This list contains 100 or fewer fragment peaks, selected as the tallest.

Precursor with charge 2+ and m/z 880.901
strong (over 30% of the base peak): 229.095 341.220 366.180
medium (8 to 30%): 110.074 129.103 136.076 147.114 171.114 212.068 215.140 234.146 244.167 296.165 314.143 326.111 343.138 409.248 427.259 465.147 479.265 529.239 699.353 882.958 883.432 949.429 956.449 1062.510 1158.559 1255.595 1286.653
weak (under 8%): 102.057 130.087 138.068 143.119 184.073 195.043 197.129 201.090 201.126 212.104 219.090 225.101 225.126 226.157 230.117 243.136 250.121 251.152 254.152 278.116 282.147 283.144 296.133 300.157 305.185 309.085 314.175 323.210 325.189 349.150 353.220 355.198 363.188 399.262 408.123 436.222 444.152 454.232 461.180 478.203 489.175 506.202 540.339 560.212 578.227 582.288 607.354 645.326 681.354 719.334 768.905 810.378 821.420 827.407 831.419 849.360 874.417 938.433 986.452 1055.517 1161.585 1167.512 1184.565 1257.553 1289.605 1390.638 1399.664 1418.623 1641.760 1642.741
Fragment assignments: y5 529.239, y7 +GI 699.353, y8 +Q 827.407, y9 +E 956.449, y10 +V 1055.517, y11 +E 1184.565, y12 +A 1255.595, b2 +NN 229.095, b3 +N 343.138, b4 +Y 506.202, y8-NH3 810.378, y9-H2O 938.433, b2-NH3 212.068, b3-NH3 326.111, b4-NH3 489.175, b5-NH3 560.212, int AEV-H2O 282.147, int AEV 300.157, int NYA 349.150, immonium H 110.074, immonium Y 136.076
Best candidate: NNNYAEVEQGISQHSA
Match confidence: near certain, 99%
Modified residues: none
Formula: C72H109N23O29
Bond coverage: 9 of 15
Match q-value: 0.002
Source protein: Copper transport protein CTR1 (CTR1, Q59NP1)
Location: 121-136
Organism: Candida albicans
Termini: one end was not made by the enzyme
Stretches of unproven order: G10-I11, S12-A16

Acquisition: The biological source of the sample is Candida albicans. Isolated mitochondria; filter-aided sample preparation with trypsin digestion on 30 kDa spin filters; LC-MS/MS on an LTQ Orbitrap Elite. Experimental condition: material: isolated mitochondria; extract: FASP trypsin digest. Digestion enzyme: trypsin. The measurements used LTQ Orbitrap Elite as the mass spectrometer and HCD for fragmentation.